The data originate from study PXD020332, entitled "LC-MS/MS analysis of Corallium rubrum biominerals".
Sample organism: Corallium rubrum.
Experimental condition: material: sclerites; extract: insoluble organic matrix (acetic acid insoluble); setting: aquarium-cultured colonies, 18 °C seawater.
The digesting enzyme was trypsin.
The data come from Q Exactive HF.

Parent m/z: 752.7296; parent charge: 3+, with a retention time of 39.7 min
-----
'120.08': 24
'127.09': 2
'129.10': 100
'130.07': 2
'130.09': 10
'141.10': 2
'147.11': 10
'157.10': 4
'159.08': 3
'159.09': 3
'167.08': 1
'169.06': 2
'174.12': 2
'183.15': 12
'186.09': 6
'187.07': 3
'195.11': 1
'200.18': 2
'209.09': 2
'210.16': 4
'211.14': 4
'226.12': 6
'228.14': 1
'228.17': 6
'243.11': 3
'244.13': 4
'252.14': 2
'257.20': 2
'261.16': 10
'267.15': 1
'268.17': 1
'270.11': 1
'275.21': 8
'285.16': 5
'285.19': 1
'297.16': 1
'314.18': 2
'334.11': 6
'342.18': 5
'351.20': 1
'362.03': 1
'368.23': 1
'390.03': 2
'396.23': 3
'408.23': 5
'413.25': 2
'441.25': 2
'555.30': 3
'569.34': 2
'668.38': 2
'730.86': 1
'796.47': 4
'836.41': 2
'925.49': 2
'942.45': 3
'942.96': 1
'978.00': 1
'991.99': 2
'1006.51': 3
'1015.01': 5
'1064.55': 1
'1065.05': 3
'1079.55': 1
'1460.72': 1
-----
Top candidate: KVGQGVINPLSSEAVALFFNK with a calcium ion in place of two protons (+37.947 Da) (unlocalised)
ID confidence: 90%
Fragment ions:
-----
'120.08': 24 imm(F)
'127.09': 2 ?
'129.10': 100 y1-18
'130.07': 2 ?
'130.09': 10 y1-17
'141.10': 2 ?
'147.11': 10 y1
'157.10': 4 ?
'159.08': 3 ?
'159.09': 3 ?
'167.08': 1 ?
'169.06': 2 ?
'174.12': 2 ?
'183.15': 12 ?
'186.09': 6 ?
'187.07': 3 ?
'195.11': 1 ?
'200.18': 2 a2
'209.09': 2 ?
'210.16': 4 b2-18
'211.14': 4 b2-17
'226.12': 6 ?
'228.14': 1 ?
'228.17': 6 b2
'243.11': 3 internal GQG
'244.13': 4 y2-17
'252.14': 2 ?
'257.20': 2 a3
'261.16': 10 y2
'267.15': 1 ?
'268.17': 1 b3-17
'270.11': 1 ?
'275.21': 8 ?
'285.16': 5 internal VGQ
'285.19': 1 b3
'297.16': 1 ?
'314.18': 2 ?
'334.11': 6 ?
'342.18': 5 internal VGQG
'351.20': 1 ?
'362.03': 1 ?
'368.23': 1 ?
'390.03': 2 ?
'396.23': 3 b4-17
'408.23': 5 y3
'413.25': 2 b4
'441.25': 2 ?
'555.30': 3 y4
'569.34': 2 b6
'668.38': 2 y5
'730.86': 1 y13^2
'796.47': 4 b8
'836.41': 2 ?
'925.49': 2 ?
'942.45': 3 ?
'942.96': 1 ?
'978.00': 1 ?
'991.99': 2 ?
'1006.51': 3 ?
'1015.01': 5 y19^2
'1064.55': 1 y20^2
'1065.05': 3 ?
'1079.55': 1 ?
'1460.72': 1 y13
-----